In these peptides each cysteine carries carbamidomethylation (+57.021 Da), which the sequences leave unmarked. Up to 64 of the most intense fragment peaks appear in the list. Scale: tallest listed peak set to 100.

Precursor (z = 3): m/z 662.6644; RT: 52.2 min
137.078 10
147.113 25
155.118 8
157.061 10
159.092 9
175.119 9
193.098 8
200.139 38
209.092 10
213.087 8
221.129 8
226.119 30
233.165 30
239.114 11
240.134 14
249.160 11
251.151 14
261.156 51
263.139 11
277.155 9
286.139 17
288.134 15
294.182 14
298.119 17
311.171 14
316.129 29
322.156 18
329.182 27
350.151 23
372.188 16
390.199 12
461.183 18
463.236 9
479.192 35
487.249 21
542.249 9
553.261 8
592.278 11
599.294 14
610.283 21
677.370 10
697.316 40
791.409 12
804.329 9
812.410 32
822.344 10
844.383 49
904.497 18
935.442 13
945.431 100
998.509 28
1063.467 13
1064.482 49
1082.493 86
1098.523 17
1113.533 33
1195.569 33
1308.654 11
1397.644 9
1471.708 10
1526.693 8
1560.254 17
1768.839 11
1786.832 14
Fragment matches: 147.11 -> y1, 261.16 -> y2, 390.20 -> y3, 553.26 -> y4, 610.28 -> y5, 697.32 -> y6, 844.38 -> y7, 945.43 -> y8, 1082.49 -> y9, 1195.57 -> y10, 1308.65 -> y11, 1786.83 -> y14, 200.14 -> b2, 329.18 -> b3, 791.41 -> b6, 904.50 -> b7, 372.19 -> y3-18, 592.28 -> y5-18, 1064.48 -> y9-18, 1768.84 -> y14-18, 311.17 -> b3-18, 239.11 -> int(HT), 249.16 -> int(YI-28), 251.15 -> int(LH), 277.16 -> int(YI), 288.13 -> int(EW-28), 298.12 -> int(EW-18), 316.13 -> int(EW), 322.16 -> int(WY-28), 350.15 -> int(WY), 461.18 -> int(EWY-18), 463.24 -> int(WYI), 479.19 -> int(EWY), 159.09 -> imm(W)
Sequences that fit:
1) AKEWYILHTFSGYENK: 99%
PTMs: none; Formula: C94H132N22O26; Theoretical neutral mass: 1984.9683 Da; Precursor mass error: +1.5 ppm; Bonds covered: 13 of 15; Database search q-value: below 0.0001; Precursor neutral mass: 1984.971 Da; Residues whose order the peaks leave open: A1-K2, W4-Y5
Further peaks fit a co-eluting peptide: LPDSVNVFYNR, 2+, precursor 662.34. Ions: 175.12 -> y1, 599.29 -> y4, 812.41 -> y6, 998.51 -> y8, 1113.53 -> y9

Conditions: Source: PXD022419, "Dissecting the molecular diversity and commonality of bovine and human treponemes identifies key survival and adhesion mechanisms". Experimental condition: organism: Treponema phagedenis; material: cell pellet. Proteins were cut into peptides with trypsin. The spectra were recorded on Q Exactive.